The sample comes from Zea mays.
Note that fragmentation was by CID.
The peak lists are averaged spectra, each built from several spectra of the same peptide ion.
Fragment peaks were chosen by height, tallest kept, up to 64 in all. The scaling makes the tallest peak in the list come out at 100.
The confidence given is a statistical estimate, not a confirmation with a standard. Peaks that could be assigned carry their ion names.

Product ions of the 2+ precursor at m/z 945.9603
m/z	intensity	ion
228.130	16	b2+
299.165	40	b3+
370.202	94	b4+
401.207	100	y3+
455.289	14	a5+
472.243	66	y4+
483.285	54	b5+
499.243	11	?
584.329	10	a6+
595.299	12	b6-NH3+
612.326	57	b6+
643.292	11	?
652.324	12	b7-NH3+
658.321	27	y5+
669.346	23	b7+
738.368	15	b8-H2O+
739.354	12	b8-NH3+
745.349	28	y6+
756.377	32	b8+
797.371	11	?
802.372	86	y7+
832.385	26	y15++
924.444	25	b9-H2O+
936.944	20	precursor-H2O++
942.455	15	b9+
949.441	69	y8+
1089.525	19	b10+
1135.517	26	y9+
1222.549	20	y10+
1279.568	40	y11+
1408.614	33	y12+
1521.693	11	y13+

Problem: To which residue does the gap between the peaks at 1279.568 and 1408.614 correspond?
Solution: The gap equals 129.046 and corresponds to glutamate (E), which has a residue mass of 129.043.

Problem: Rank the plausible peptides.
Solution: NIAAIEGSWFGSWAPER
Reliability: confident

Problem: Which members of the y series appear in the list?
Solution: y3, y4, y5, y6, y7, y8, y9, y10, y11, y12, y13 and y15.

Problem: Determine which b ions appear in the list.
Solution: b2, b3, b4, b5, b6, b7, b8, b9 and b10.